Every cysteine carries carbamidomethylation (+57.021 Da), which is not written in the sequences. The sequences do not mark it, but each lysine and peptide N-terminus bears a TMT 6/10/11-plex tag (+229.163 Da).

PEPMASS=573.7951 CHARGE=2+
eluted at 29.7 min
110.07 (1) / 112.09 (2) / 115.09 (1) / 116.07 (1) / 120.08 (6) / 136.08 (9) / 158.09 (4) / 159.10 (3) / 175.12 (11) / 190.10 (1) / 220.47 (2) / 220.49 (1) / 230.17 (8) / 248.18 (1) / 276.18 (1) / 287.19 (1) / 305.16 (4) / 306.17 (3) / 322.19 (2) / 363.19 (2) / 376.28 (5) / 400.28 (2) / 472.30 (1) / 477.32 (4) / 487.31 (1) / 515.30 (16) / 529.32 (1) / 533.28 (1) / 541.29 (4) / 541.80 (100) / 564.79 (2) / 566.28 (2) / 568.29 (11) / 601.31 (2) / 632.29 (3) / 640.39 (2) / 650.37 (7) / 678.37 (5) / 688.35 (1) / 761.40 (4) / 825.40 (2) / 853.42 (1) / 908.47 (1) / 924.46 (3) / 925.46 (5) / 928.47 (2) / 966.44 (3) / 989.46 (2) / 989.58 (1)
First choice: GLDYM(ox)FR, probability 99%
Mods: oxidation on M5
Molecular formula: C49[13C]4H80N11[15N]O14S
Calculated monoisotopic mass: 1145.5742 Da
Error: +1.2 ppm
Explained intensity: 77%
Bonds covered: 6 of 6
From protein: Branched-chain amino acid ABC transporter substrate-binding protein (DQK91_04950, A0A6P1ZNW6)
Residues the ladder does not order: none
Assignments:
112.09,Imm-R-NH3
120.08,Imm-F
136.08,Imm-Y
158.09,y1-NH3
175.12,y1
230.17,cleaved tag
287.19,b1
305.16,y2-NH3
322.19,y2
400.28,b2
487.31,a3
515.30,b3
541.80,precursor-CH4SO²⁺
564.79,precursor-H2O²⁺
568.29,y4-CH4SO
632.29,y4
650.37,a4
678.37,b4
761.40,b5-CH4SO
825.40,b5
908.47,b6-CH4SO

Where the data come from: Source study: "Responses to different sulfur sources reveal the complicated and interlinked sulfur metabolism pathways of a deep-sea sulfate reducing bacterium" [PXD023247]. Source organism: Oceanidesulfovibrio marinus. Sample details: run type: fraction series; strain: CS1; material: cells. Digest: trypsin. For these measurements the instrument was Q Exactive Plus and fragmentation was done by HCD.